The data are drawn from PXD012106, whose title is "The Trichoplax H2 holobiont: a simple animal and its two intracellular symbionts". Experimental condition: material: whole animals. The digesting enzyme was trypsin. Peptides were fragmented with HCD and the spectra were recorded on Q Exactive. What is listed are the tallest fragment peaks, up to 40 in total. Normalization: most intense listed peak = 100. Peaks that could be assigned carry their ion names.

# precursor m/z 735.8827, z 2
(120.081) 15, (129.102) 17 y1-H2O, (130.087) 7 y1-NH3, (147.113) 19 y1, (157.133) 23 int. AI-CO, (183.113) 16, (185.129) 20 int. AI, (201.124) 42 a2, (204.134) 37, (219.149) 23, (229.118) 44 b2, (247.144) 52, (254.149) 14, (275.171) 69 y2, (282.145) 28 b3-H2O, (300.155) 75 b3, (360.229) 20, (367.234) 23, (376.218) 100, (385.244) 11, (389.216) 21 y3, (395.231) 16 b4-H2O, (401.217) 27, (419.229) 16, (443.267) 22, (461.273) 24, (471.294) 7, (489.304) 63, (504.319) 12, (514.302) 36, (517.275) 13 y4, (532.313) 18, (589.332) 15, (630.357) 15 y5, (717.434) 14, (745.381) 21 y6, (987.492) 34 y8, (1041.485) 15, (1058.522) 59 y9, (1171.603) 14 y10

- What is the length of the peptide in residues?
  13 residues.

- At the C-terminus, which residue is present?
  The residue is lysine (K).

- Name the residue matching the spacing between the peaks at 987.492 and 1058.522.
  A residue mass of 71.037, that of alanine (A), matches the observed gap of 71.030.

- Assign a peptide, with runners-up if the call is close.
  EVAIANQDLQNQK
Probability correct: 99%
Not ruled out: none

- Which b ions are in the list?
  b2 and b3.